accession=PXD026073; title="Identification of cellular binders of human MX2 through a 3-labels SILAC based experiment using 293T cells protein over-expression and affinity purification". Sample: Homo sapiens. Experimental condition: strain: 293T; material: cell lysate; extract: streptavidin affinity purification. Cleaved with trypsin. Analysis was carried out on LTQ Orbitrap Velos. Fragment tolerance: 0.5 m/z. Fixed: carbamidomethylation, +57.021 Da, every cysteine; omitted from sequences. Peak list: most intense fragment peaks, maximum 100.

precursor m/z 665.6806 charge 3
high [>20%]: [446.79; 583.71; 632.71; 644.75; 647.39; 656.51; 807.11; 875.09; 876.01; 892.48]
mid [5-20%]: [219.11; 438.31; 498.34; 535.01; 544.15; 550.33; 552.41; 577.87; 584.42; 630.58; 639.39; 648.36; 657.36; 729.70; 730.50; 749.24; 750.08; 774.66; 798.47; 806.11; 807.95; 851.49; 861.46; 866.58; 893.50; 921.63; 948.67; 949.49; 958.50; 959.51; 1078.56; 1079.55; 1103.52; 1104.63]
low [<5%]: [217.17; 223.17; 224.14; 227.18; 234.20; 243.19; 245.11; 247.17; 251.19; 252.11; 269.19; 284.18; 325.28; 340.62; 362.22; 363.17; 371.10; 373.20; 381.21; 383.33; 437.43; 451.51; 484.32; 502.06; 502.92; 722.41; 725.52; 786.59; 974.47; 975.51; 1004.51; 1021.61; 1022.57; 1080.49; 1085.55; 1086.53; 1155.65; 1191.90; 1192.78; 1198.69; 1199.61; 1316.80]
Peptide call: VFK[Label:13C(6)15N(2)]DFSELEPDK[Label:13C(6)15N(2)]FQNK[Label:13C(6)15N(2)] - 99%
Mods: a heavy SILAC label on K3, a heavy SILAC label on K12 and a heavy SILAC label on K16; Elemental formula: C73[13C]18H135N15[15N]6O28; Mass error: -0.6 ppm; Intensity explained: 51%; Bond coverage: 9 of 15; Source protein: Glycogen phosphorylase, liver form (PYGL, P06737); Residues: 468-483; Taxon: Homo sapiens; Neutral mass: 1994.020 Da
Interpreted peaks: 219.11 = a2, 247.17 = b2, 251.19 = y2-H2O, 269.19 = y2, 383.33 = b3, 446.79 = y7++, 498.34 = b4, 544.15 = y4, 552.41 = b9++, 577.87 = y14-H2O+++, 583.71 = y14+++, 632.71 = y10++ or y15+++, 749.24 = y12++, 807.11 = y13++, 861.46 = b7, 875.09 = y14++, 892.48 = y7, 893.50 = y7 isotope, 948.67 = y15++, 974.47 = b8, 975.51 = b8 isotope, 1021.61 = y8, 1022.57 = y8 isotope, 1085.55 = b9-H2O, 1103.52 = b9, 1104.63 = b9 isotope